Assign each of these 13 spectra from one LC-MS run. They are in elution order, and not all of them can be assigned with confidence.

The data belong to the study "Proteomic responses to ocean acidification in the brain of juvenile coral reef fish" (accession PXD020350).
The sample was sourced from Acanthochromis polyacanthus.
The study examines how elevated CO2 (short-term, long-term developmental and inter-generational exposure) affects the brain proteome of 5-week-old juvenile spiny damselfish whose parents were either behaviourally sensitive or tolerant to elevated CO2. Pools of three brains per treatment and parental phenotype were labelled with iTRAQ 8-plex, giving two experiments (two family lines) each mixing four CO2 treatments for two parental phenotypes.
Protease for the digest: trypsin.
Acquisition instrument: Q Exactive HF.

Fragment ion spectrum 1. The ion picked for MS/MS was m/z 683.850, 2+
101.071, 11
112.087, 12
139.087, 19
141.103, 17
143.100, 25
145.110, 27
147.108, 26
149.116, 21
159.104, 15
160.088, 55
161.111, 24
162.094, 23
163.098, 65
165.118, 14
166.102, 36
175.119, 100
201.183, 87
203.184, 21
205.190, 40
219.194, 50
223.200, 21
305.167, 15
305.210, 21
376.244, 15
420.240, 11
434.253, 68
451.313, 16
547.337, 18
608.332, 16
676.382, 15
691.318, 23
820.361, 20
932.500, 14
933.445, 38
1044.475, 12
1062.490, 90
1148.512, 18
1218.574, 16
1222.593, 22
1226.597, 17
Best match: [iTRAQ8plex]-EIEQQMER, confident
Bonds covered: 5 of 7 | Precursor neutral mass: 1365.685 Da
Interpreted peaks: 175.119 = y(1), 434.253 = b(1), 933.445 = y(7), 691.318 = y(5), 305.210 = intact tag, 820.361 = y(6), 547.337 = b(2), 676.382 = b(3), 932.500 = b(5), 112.087 = imm. R-NH3, 101.071 = imm. Q

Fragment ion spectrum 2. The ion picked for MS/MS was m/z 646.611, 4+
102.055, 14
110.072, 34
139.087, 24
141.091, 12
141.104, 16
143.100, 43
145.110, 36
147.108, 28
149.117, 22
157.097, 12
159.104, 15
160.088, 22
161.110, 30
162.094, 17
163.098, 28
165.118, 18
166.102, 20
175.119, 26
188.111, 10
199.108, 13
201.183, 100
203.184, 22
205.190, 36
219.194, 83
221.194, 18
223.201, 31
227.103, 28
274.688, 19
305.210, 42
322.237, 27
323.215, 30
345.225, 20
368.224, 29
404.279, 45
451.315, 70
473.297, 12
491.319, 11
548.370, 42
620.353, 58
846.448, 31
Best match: [iTRAQ8plex]-VSEPELDDSK[iTRAQ8plex]TEPPK[iTRAQ8plex], confident
Bonds covered: 6 of 14 | Precursor neutral mass: 2582.415 Da
Interpreted peaks: 451.315 = y(1), 620.353 = b(3), 404.279 = b(1), 548.370 = y(2), 305.210 = intact tag, 846.448 = b(5), 323.215 = y(3)++, 274.688 = y(2)++, 102.055 = imm. E, 473.297 = b(2)-H2O

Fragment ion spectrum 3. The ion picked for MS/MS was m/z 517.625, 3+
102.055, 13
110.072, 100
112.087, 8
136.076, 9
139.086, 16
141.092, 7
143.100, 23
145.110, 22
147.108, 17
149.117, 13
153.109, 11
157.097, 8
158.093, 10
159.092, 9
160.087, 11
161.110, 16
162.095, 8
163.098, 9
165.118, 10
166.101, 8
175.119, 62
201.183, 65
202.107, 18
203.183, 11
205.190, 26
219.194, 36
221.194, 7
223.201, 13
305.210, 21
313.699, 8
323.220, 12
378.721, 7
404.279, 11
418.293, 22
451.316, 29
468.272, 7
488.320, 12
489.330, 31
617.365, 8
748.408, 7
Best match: [iTRAQ8plex]-VRNEMETLVR, fairly confident
Bonds covered: 5 of 9 | Precursor neutral mass: 1549.853 Da
Interpreted peaks: 175.119 = y(1), 102.055 = imm. E, 488.320 = y(4), 404.279 = b(1), 158.093 = y(1)-NH3, 617.365 = y(5), 112.087 = imm. R-NH3, 748.408 = y(6)

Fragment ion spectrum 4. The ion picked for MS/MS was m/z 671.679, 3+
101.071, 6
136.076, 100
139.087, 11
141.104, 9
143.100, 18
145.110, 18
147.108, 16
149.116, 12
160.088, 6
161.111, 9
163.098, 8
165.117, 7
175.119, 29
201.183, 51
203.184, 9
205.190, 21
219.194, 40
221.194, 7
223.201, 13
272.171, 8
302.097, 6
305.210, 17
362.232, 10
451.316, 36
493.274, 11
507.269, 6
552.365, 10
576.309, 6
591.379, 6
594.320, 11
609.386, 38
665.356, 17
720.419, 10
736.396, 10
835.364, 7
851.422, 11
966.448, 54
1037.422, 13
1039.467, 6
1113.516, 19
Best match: [iTRAQ8plex]-GMTAADDFYQGTK[iTRAQ8plex], confident
Bonds covered: 11 of 12 | Precursor neutral mass: 2012.015 Da
Interpreted peaks: 136.076 = imm. Y, 966.448 = b(7), 609.386 = y(3), 451.316 = y(1), 1113.516 = b(8), 305.210 = intact tag, 665.356 = b(4), 493.274 = b(2), 594.320 = b(3), 851.422 = b(6), 552.365 = y(2), 362.232 = b(1), 720.419 = y(4)-NH3, 736.396 = b(5), 576.309 = b(3)-H2O, 591.379 = y(3)-H2O, 302.097 = int ADD, 101.071 = imm. Q

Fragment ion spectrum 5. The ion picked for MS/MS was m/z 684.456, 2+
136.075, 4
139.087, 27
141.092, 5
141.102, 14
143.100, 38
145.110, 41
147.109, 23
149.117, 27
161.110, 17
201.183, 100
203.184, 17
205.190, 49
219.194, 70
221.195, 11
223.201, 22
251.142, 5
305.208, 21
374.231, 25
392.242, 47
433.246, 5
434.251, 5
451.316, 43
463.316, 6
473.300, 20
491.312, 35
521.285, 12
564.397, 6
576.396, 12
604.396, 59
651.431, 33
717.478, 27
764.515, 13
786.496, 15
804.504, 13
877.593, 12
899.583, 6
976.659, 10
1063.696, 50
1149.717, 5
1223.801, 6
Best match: [iTRAQ8plex]-SVLISLK[iTRAQ8plex], confident
Bonds covered: 6 of 6 | Precursor neutral mass: 1366.897 Da
Interpreted peaks: 604.396 = b(3), 392.242 = b(1), 451.316 = y(1), 491.312 = b(2), 651.431 = y(3), 717.478 = b(4), 473.300 = b(2)-H2O, 786.496 = b(5)-H2O, 764.515 = y(4), 804.504 = b(5), 576.396 = a(3), 877.593 = y(5), 976.659 = y(6), 564.397 = y(2), 463.316 = a(2), 899.583 = b(6)-H2O

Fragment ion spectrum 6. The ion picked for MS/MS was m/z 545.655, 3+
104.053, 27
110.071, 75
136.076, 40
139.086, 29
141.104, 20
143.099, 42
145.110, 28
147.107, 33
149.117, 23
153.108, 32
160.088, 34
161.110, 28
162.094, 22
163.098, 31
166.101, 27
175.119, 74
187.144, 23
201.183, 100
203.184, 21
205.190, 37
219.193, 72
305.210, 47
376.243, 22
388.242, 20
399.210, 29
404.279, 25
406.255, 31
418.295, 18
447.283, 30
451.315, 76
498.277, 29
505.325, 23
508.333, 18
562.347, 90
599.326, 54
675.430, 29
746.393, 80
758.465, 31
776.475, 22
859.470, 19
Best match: [iTRAQ8plex]-TVGITLFTVSHR, confident
Bonds covered: 10 of 11 | Precursor neutral mass: 1633.943 Da
Interpreted peaks: 562.347 = b(3), 746.393 = y(6), 110.071 = imm. H, 175.119 = y(1), 599.326 = y(5), 305.210 = intact tag, 758.465 = b(5)-H2O, 406.255 = b(1), 399.210 = y(3), 498.277 = y(4), 675.430 = b(4), 505.325 = b(2), 776.475 = b(5), 859.470 = y(7)

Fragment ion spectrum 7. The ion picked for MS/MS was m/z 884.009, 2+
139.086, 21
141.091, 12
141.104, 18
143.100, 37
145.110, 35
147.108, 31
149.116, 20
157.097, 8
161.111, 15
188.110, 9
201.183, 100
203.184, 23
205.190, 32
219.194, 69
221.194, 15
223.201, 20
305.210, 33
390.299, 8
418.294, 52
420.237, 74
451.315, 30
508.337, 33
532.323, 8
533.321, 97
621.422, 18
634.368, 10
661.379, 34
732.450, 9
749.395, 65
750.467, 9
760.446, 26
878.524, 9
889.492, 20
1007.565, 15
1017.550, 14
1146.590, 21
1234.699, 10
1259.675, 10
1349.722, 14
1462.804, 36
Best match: [iTRAQ8plex]-LDQVEQELGK[iTRAQ8plex], confident
Bonds covered: 9 of 9 | Precursor neutral mass: 1766.003 Da
Interpreted peaks: 533.321 = b(2), 418.294 = b(1), 661.379 = b(3), 508.337 = y(2), 305.210 = intact tag, 451.315 = y(1), 760.446 = b(4), 1146.590 = b(7), 889.492 = b(5), 621.422 = y(3), 1007.565 = y(6), 1349.722 = y(9), 1017.550 = b(6), 1259.675 = b(8), 1234.699 = y(8), 750.467 = y(4), 878.524 = y(5), 732.450 = y(4)-H2O, 390.299 = a(1)

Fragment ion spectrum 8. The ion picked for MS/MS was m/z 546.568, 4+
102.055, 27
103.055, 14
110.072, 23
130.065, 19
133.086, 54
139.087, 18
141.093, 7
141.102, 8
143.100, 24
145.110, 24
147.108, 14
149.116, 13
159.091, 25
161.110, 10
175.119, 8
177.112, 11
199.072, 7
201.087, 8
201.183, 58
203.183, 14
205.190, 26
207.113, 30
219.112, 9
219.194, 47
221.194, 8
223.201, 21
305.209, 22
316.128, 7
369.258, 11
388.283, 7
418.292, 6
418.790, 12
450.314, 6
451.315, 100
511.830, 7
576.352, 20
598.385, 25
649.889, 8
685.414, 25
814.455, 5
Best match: [iTRAQ8plex]-K[iTRAQ8plex]VWEFAESFK[iTRAQ8plex], confident
Bonds covered: 9 of 9 | Precursor neutral mass: 2182.243 Da
Interpreted peaks: 451.315 = y(1), 102.055 = imm. E, 598.385 = y(2), 159.091 = imm. W, 685.414 = y(3), 305.209 = intact tag, 576.352 = b(4)++, 418.790 = b(2)++, 369.258 = b(1)++, 649.889 = b(5)++, 511.830 = b(3)++, 814.455 = y(4)

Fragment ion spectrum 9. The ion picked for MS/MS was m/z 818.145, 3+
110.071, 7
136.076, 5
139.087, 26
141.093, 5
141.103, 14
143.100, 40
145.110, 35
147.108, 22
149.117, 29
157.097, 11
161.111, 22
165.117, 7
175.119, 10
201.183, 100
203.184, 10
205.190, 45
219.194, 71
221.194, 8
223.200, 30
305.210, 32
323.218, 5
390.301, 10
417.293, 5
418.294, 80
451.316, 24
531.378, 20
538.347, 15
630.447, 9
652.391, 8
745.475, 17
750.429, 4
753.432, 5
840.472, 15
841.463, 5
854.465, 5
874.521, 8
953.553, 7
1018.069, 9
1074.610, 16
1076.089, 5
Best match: [iTRAQ8plex]-IIVDELRQEVISTNSK[iTRAQ8plex], confident
Bonds covered: 11 of 15 | Precursor neutral mass: 2451.413 Da
Interpreted peaks: 418.294 = b(1), 305.210 = intact tag, 451.316 = y(1), 531.378 = b(2), 745.475 = b(4), 840.472 = y(5), 538.347 = y(2), 390.301 = a(1), 1018.069 = y(15)++, 630.447 = b(3), 874.521 = b(5), 652.391 = y(3), 953.553 = y(6), 753.432 = y(4), 854.465 = y(12)++, 750.429 = b(10)++

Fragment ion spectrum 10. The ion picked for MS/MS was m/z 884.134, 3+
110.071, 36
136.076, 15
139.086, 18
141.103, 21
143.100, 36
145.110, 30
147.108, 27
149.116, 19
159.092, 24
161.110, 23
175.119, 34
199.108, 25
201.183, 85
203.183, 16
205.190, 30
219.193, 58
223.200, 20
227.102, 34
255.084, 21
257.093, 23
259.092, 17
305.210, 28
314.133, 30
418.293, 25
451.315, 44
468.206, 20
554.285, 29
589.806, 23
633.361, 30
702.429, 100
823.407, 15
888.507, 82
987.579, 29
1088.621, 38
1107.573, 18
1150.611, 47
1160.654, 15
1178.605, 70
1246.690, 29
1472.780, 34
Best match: [iTRAQ8plex]-RGDGTGTTGAPESATVWPALVFR, fairly confident
Bonds covered: 9 of 22 | Precursor neutral mass: 2649.380 Da
Interpreted peaks: 702.429 = y(6), 888.507 = y(7), 1178.605 = b(10), 1150.611 = a(10), 1088.621 = y(9), 227.102 = int PE, 175.119 = y(1), 1472.780 = y(13), 633.361 = b(3), 314.133 = int PES, 554.285 = b(9)++, 987.579 = y(8), 1246.690 = y(11), 305.210 = intact tag, 199.108 = int PE-CO, 159.092 = imm. W, 589.806 = b(10)++, 1107.573 = b(9), 823.407 = b(15)-H2O++

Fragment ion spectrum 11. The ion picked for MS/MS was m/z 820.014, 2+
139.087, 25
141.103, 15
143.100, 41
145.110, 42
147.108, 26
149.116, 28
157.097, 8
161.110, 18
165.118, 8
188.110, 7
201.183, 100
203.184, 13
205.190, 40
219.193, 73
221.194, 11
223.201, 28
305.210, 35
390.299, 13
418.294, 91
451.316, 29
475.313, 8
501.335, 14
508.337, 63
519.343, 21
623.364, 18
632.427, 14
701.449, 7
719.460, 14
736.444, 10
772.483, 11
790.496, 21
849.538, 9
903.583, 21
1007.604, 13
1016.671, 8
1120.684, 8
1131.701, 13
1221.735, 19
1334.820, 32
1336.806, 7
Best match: [iTRAQ8plex]-LTLSALLDGK[iTRAQ8plex], leaning / [iTRAQ8plex]-LTLSALIDGK[iTRAQ8plex], doubtful
Precursor neutral mass: 1638.013 Da
Interpreted peaks for the leading candidate: 418.294 = b(1), 508.337 = y(2), 305.210 = intact tag, 451.316 = y(1), 903.583 = b(6), 790.496 = b(5), 519.343 = b(2), 1221.735 = y(9), 623.364 = y(3), 719.460 = b(4), 632.427 = b(3), 501.335 = b(2)-H2O, 1131.701 = b(8), 390.299 = a(1), 1007.604 = y(7), 772.483 = b(5)-H2O, 736.444 = y(4), 849.538 = y(5), 1016.671 = b(7), 1120.684 = y(8), 701.449 = b(4)-H2O

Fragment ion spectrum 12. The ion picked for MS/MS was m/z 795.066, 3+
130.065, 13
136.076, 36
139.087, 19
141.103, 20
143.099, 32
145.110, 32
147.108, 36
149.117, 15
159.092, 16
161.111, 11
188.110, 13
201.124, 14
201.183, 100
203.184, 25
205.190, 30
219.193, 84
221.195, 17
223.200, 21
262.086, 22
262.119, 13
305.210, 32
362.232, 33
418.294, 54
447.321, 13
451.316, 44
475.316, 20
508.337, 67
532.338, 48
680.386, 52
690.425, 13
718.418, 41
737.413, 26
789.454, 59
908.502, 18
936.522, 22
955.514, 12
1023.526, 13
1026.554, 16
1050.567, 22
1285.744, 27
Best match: [iTRAQ8plex]-LNWAFNM[Oxidation]YDLDGDGK[iTRAQ8plex], confident
Bonds covered: 11 of 14 | Precursor neutral mass: 2382.176 Da
Interpreted peaks: 508.337 = y(2), 789.454 = b(4), 418.294 = b(1), 680.386 = y(4), 532.338 = b(2), 451.316 = y(1), 718.418 = b(3), 136.076 = imm. Y, 305.210 = intact tag, 262.086 = int NM[Oxidation], 936.522 = b(5), 1050.567 = b(6), 908.502 = y(6), 159.092 = imm. W, 1023.526 = y(7), 262.119 = int FN, 690.425 = a(3)

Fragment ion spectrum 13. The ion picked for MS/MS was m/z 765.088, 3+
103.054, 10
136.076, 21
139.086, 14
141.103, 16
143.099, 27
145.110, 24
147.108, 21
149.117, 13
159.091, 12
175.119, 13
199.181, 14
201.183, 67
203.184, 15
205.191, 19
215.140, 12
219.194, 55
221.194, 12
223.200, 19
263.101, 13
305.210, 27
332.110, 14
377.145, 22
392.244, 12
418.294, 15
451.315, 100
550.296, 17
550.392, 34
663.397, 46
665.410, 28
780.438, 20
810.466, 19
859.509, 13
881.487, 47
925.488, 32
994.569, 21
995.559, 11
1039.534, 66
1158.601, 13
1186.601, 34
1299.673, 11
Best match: [iTRAQ8plex]-SGTIFDNFLITDDVK[iTRAQ8plex], confident
Bonds covered: 11 of 14 | Precursor neutral mass: 2292.242 Da
Interpreted peaks: 451.315 = y(1), 1039.534 = b(7), 881.487 = y(5), 663.397 = b(4), 1186.601 = b(8), 925.488 = b(6), 665.410 = y(3), 305.210 = intact tag, 377.145 = int FDN, 994.569 = y(6), 780.438 = y(4), 810.466 = b(5), 332.110 = int TDD, 1158.601 = a(8), 263.101 = int FD, 215.140 = int TI, 392.244 = b(1)